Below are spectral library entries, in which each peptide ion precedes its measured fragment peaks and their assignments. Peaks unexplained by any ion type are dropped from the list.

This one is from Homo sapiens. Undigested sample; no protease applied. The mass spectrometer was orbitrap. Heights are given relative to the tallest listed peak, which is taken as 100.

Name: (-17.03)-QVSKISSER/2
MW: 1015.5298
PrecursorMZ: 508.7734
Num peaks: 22
72.080 2 V immonium
84.081 4 K-NH3 immonium
86.097 6 L/I immonium
102.056 1 E immonium
175.119 8 y1+
183.113 3 a2+
187.109 1 internal VS
198.123 2 internal SK-H2O
201.124 2 internal IS
216.134 15 internal SK
298.140 1 b3+
391.193 3 y3+
408.225 1 b4-H2O+
426.234 2 b4+
478.228 33 y4+
511.325 2 a5+
521.309 4 b5-H2O+
539.319 8 b5+
591.311 29 y5+
719.403 7 y6+
806.438 10 y7+
1016.539 100 prec+
Confidence: secure, 99%

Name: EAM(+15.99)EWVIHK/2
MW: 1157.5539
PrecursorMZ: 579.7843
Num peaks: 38
84.045 5 E-H2O immonium
84.082 21 K-NH3 immonium
86.097 23 L/I immonium
102.056 12 a1+
110.072 37 H immonium
129.102 29 y1-H2O+
130.087 22 y1-NH3+
147.113 51 y1+
159.092 10 W immonium
173.092 29 a2+
183.077 14 b2-H2O+
201.087 13 b2+
219.081 5 internal AM(+15.99)
249.089 2 internal M(+15.99)E-CO
251.151 21 internal IH
259.076 3 internal M(+15.99)E-H2O
266.161 46 y2-H2O+
277.086 21 internal M(+15.99)E
284.125 4 b3-CH4SO+
284.172 100 y2+
330.112 88 b3-H2O+
348.122 14 b3+
350.219 16 internal VIH
397.257 57 y3+
415.197 5 internal EWV
459.155 50 b4-H2O+
463.161 6 internal M(+15.99)EW
478.311 5 y4-H2O+
496.324 62 y4+
536.297 4 internal WVIH
547.786 7 prec-CH4SO++
645.234 34 b5-H2O+
682.403 75 y5+
744.302 9 b6-H2O+
811.445 60 y6+
894.477 46 y7-CH4SO+
958.478 57 y7+
1029.519 11 y8+
Confidence: secure, 99%